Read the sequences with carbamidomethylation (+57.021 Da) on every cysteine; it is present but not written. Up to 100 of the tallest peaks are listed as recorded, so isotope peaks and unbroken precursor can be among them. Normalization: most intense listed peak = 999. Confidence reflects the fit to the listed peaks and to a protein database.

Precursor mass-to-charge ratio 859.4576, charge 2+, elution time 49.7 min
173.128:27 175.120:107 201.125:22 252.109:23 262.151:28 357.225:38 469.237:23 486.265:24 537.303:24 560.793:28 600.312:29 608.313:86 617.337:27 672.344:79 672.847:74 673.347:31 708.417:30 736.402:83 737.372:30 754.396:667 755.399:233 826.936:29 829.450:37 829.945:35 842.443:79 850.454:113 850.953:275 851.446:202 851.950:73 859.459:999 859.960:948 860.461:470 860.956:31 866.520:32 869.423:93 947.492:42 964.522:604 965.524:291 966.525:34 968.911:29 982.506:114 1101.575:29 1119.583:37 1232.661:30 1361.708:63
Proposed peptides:
- SLRELHLDHNQISR	0.99
Modified residues: none; Formula: C72H120N26O23; Calculated mass: 1716.9020 Da; Precursor mass error: -0.8 ppm; Intensity explained: 91%; Bond coverage: 12 of 13; From protein: Fibromodulin (FMOD, Q06828); Protein positions: 177-190; Order not shown by the fragments: S1-L2
Identified fragments: precursor 2+ = 859.459 | precursor 2+ M+1 = 859.960 | y_6 = 754.396 | b_8 = 964.522 | precursor 2+ M+2 = 860.461 | b_8 M+1 = 965.524 | precursor-NH3 2+ = 850.953 | y_6 M+1 = 755.399 | y_8 = 982.506 | precursor-H2O 2+ = 850.454 | y_1 = 175.120 | y_7 = 869.423 | b_10 2+ = 608.313 | b_6 = 736.402 | b_11 2+ = 672.344 | b_11 2+ M+1 = 672.847 | y_11 = 1361.708 | b_8-NH3 = 947.492 | b_3 = 357.225 | y_9 = 1119.583 | b_8 M+2 = 966.525 | precursor 2+ M+3 = 860.956 | b_11 2+ M+2 = 673.347 | y_6-NH3 = 737.372 | a_6 = 708.417 | y_10 = 1232.661 | b_9 = 1101.575 | y_5-NH3 = 600.312 | y_2 = 262.151 | a_2 = 173.128 | y_5 = 617.337 | b_4 = 486.265 | b_4-NH3 = 469.237 | int. HN = 252.109 | b_2 = 201.125

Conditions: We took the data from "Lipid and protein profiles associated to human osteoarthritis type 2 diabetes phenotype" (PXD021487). Organism of origin: Homo sapiens. Human articular cartilage from osteoarthritis patients with or without type 2 diabetes was profiled to find protein (and lipid) differences linked to the metabolic osteoarthritis/diabetes phenotype. The proteomic part uses label-free shotgun LC-MS/MS of cartilage digests. Recorded for this sample: material: cartilage; clinical group: osteoarthritis. Proteins were proteolysed with trypsin. Which instrument and fragmentation? Q Exactive and HCD.